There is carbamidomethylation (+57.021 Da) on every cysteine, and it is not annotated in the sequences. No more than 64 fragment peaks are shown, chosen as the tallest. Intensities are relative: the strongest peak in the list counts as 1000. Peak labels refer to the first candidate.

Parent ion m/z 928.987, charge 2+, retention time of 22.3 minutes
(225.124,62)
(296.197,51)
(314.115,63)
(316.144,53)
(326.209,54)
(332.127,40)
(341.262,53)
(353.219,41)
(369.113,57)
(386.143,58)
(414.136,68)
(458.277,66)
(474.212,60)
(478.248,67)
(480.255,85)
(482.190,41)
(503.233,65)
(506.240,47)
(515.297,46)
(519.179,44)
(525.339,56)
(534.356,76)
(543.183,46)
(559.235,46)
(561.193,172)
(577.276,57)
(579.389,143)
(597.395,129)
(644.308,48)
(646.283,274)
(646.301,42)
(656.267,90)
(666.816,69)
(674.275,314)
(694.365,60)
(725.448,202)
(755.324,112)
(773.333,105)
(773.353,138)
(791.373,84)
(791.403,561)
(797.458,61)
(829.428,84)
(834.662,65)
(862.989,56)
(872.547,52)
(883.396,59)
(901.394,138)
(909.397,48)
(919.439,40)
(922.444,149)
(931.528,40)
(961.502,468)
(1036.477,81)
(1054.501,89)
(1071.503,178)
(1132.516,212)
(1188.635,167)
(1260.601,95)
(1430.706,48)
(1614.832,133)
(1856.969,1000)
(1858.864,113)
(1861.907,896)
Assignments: 1132.516 y10; 1260.601 y11 +Q; 1430.706 y13 +GI; 597.395 b6; 725.448 b7 +Q; 296.197 b3-H2O; 579.389 b6-H2O; 1856.969 p
Peptide: ISLLGIQPDGSSIEWNK
Assignment confidence: uncertain, 50%

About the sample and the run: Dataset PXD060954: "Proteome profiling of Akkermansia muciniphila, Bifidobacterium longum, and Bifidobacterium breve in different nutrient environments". The origin of the sample is Akkermansia muciniphila ATCC BAA-835. Conditions of this sample: strain: ATCC BAA-835; treatment: monoculture; medium: BHI base medium; material: cell pellet; time: 24 h. The proteins underwent trypsin digestion. The spectra were recorded on timsTOF Pro.